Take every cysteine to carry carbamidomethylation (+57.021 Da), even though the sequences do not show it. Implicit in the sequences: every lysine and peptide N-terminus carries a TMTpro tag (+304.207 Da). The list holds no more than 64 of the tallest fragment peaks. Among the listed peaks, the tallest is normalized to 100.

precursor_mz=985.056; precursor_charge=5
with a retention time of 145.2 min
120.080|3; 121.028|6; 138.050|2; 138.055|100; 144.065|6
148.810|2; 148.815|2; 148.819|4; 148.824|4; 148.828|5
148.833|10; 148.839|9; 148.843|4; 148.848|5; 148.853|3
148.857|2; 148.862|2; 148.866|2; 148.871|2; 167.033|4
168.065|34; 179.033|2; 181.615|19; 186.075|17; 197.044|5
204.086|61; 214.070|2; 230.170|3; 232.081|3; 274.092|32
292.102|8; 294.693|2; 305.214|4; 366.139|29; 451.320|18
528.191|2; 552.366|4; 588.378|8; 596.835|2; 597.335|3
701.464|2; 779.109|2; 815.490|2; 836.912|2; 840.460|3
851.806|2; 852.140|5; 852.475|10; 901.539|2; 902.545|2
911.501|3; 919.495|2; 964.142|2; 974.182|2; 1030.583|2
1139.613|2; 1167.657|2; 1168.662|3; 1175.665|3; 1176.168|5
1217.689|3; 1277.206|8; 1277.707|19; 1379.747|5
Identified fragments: 120.080 (imm. F); 138.055 (HexNAc fragment); 144.065 (HexNAc fragment); 168.065 (HexNAc-2H2O); 186.075 (HexNAc-H2O); 204.086 (HexNAc); 274.092 (NeuAc-H2O); 292.102 (NeuAc); 294.693 (y2(2+)); 305.214 (cleaved tag); 366.139 (HexHexNAc); 451.320 (y1); 528.191 (Hex2HexNAc); 588.378 (y2); 701.464 (y3); 851.806 (Y1(3+)); 852.140 (Y1(3+) isotope); 852.475 (Y1(3+) 2nd isotope); 901.539 (y5); 902.545 (y5 isotope); 919.495 (Y2(3+)); 1030.583 (y6); 1175.665 (Y0(2+)); 1176.168 (Y0(2+) isotope); 1277.206 (Y1(2+)); 1277.707 (Y1(2+) isotope)
Candidates, best first:
* GLGFN[Glycan:HexNAc5Hex6NeuAc2]LTELAEAEIHK as its M+1 isotope: strong
Modified residues: an N-glycan of composition HexNAc5Hex6NeuAc2 on N5; Chemical formula: C192[13C]14H333N29[15N]4O102; Intensity explained: 73%; Backbone bonds with an ion: 5 of 15; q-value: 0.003

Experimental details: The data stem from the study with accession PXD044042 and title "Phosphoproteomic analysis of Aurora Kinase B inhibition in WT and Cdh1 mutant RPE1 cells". Organism of origin: Homo sapiens. Urea lysis, reduction/alkylation, LysC/trypsin digestion, TMT16 labelling, pooling, Fe-NTA phosphopeptide enrichment, StageTip desalting; hrMS2 on Orbitrap Eclipse (flow-through fractionated by basic reverse phase for RTS-SPS-MS3). Recorded for this sample: strain: RPE1; material: cells; tmt mix: wild type and Cdh1 mutant, barasertib and untreated. Cleaved with trypsin. Peptides were fragmented with HCD and the spectra were recorded on Orbitrap Eclipse.